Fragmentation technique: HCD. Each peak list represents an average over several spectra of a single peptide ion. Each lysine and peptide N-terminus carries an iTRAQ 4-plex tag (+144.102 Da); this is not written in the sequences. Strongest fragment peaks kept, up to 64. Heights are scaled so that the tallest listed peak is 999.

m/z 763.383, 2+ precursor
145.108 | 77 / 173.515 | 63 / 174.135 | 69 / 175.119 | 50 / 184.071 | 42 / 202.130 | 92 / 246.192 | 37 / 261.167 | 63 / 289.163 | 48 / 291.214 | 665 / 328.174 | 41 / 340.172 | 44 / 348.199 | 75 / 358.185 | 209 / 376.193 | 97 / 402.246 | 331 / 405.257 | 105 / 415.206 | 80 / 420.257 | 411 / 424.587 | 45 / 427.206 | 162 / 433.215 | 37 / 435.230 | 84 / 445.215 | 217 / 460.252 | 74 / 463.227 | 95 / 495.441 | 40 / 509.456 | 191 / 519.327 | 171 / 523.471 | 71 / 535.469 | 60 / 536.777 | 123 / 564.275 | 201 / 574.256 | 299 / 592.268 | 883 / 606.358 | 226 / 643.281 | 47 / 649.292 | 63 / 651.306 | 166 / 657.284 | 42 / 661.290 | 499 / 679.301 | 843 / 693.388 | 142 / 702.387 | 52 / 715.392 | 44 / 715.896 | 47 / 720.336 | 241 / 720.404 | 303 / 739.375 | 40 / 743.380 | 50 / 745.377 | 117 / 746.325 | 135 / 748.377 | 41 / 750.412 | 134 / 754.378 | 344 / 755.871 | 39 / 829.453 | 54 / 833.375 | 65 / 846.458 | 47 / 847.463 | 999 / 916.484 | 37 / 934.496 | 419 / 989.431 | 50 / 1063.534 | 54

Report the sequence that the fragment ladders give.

Charge 2+ and m/z 763.383 put the neutral mass of the precursor at 1524.751 Da.

y series, C-terminal end first, starting from the mass of water plus a proton (19.018):
y1 291.214: +272.196 = K(+144.10)
y2 420.257: +129.043 = E
y3 519.327: +99.070 = V
y4 606.358: +87.031 = S
y5 693.388: +87.030 = S
y6 750.412: +57.024 = G
y7 847.463: +97.051 = P
y8 934.496: +87.033 = S
y9 1063.534: +129.038 = E
From: last y ion; to: whole peptide (MH+); difference: 462.22 = a gap, not read here

b series, read from the N-terminus, starting from a proton (1.007):
b1 202.130: +201.123 = G with the terminal +144.10
b2 289.163: +87.033 = S
b3 376.193: +87.030 = S
b4 463.227: +87.034 = S
b5 592.268: +129.041 = E
b6 679.301: +87.033 = S
b8 833.375: +154.074 = a gap (could be G + P, in either order)

The peptide GSSSESPGSSVEK is the match, with a theoretical mass of 1524.751 Da.

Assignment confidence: 0.99
What each peak is: cleaved tag 145.108; a(1) 174.135; b(1) 202.130; a(2) 261.167; b(2) 289.163; y(1) 291.214; a(3) 348.199; b(3)-H2O 358.185; b(3) 376.193; y(2)-H2O 402.246; y(2) 420.257; a(4) 435.230; b(4)-H2O 445.215; b(4) 463.227; y(3) 519.327; a(5) 564.275; b(5)-H2O 574.256; b(5) 592.268; y(4) 606.358; a(6) 651.306; b(6)-H2O 661.290; b(6) 679.301; y(5) 693.388; y(6) 750.412; prec-H2O²⁺ 754.378; y(7)-H2O 829.453; b(8) 833.375; y(7) 847.463; y(8)-H2O 916.484; y(8) 934.496; b(10)-H2O 989.431; y(9) 1063.534